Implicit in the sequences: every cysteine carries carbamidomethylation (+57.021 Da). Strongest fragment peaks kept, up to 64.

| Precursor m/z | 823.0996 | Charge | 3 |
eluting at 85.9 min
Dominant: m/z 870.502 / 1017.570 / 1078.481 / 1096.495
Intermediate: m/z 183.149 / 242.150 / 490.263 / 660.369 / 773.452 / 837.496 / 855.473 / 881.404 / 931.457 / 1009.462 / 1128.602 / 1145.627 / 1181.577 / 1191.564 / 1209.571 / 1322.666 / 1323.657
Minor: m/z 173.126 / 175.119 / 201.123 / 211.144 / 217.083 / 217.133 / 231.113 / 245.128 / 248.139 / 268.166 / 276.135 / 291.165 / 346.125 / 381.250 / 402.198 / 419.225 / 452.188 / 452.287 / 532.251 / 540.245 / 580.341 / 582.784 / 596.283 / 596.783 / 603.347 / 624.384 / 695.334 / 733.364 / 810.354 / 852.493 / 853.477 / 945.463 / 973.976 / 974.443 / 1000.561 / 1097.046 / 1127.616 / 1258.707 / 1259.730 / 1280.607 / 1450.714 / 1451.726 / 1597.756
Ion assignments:
- y_3 +SGK, 291.165
- y_4 +Q, 419.225
- y_5 +A, 490.263
- y_6 +L, 603.347
- y_7 +G, 660.369
- y_8 +I, 773.452
- y_9 +P, 870.502
- y_10 +F, 1017.570
- y_11 +Q, 1145.627
- y_12 +I, 1258.707
- b_2 +TD, 217.083
- b_3 +E, 346.125
- b_6 +LVH, 695.334
- b_7 +D, 810.354
- b_8 +A, 881.404
- b_9 +Q, 1009.462
- b_10 +S, 1096.495
- b_11 +I, 1209.571
- b_12 +I, 1322.666
- b_13 +Q, 1450.714
- y_4-NH3, 402.198
- y_9-H2O, 852.493
- y_9-NH3, 853.477
- y_10-NH3, 1000.561
- y_11-H2O, 1127.616
- y_11-NH3, 1128.602
- b_10-H2O, 1078.481
- b_10-NH3²⁺, 540.245
- b_11-H2O, 1191.564
- b_11-H2O²⁺, 596.283
- b_11-NH3²⁺, 596.783
- a_11, 1181.577
- internal SI-CO, 173.126
- internal PI-CO, 183.149
- internal SI, 201.123
- internal PI, 211.144
- internal FP-CO, 217.133
- internal IQ, 242.150
- internal FP, 245.128
- internal QF-CO, 248.139
- internal PIG, 268.166
- internal QF, 276.135
- internal PIGL, 381.250
- internal HDAQ, 452.188
- internal PIGLA, 452.287
- internal PIGLAQ, 580.341
- b_13 13C, 1451.726
Best hit: TDELVHDAQSIIQFPIGLAQSGK (near certain)
PTMs: none
Molecular formula: C109H175N29O36
Monoisotopic mass: 2466.2755 Da
Precursor error: +0.6 ppm
Share of listed intensity explained: 88%
Bond coverage: 17 of 22
From protein: CAP20 protein (SMACR_08248, A0A8S8ZSI2)
Position in protein: 107-129
Precursor neutral mass: 2466.277 Da
Termini: one end was not made by the enzyme
Order not shown by the fragments: T1-D2, L4-H6, S21-K23

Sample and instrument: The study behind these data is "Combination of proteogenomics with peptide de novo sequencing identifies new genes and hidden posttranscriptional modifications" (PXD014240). Taxon: Sordaria macrospora. Conditions of this sample: strain: R19027 (wild type); genotype: wild type; genome: PRJNA391581; material: mycelium; time: 7 days; medium: BMM liquid medium; method: trypsin digestion, pH 8. Digestion was done with trypsin.